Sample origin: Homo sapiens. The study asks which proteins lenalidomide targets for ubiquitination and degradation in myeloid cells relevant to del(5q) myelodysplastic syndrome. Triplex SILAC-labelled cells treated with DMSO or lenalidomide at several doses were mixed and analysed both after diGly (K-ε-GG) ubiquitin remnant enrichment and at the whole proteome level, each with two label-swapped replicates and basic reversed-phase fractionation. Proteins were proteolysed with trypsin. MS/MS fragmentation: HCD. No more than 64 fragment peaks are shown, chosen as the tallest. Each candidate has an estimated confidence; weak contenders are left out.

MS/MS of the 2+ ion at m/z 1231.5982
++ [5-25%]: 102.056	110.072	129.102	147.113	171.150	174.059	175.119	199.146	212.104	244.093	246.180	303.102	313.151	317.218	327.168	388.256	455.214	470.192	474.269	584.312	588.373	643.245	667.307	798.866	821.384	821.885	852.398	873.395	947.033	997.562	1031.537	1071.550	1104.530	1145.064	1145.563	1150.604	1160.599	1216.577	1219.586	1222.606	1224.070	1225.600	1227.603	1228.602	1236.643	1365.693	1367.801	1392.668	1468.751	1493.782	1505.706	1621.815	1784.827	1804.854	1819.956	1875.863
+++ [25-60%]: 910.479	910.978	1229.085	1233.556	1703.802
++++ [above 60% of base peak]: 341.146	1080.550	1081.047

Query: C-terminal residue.
The residue is lysine (K).

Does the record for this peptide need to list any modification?
Yes, this peptide carries acetylation on the N-terminus.

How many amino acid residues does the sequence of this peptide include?
Length: 24 residues.

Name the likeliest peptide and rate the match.
(+42.01)-MEPGGEPTGAKESSTLMESLAAVK
Match probability: 99%
Could also be: nothing close

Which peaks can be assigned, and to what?
ion	m/z
y_22(2+) iso1	1081.047
EPGG internal	341.146
y_22(2+)	1080.550
y_18(2+) iso1	910.978
y_18(2+)	910.479
y_3	317.218
y_18	1819.956
y_1-18	129.102
y_4	388.256
y_23(2+) iso1	1145.563
y_1	147.113
parent-18(2+)	1222.606
y_6	588.373
y_13	1365.693
y_2	246.180
y_14	1493.782
b_6	643.245
PGG internal	212.104
b_17(2+)	873.395
b_2	303.102
imm. E	102.056
PTGA internal	327.168
b_16-18(2+)	798.866
y_22-18(2+)	1071.550
y_23(2+)	1145.064
GGE internal	244.093
y_12	1236.643
b_1	174.059

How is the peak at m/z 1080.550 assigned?
The ion at m/z 1080.550 is y_22(2+), corresponding to the last 22 residues (PGGEPTGAKESSTLMESLAAVK), charge 2+.

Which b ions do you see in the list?
b1, b2, b6 and b17.

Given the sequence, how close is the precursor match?
m/z calculated: 1231.5931. Resulting error: +4.1 ppm.

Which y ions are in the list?
y1, y2, y3, y4, y6, y12, y13, y14, y18, y22 and y23.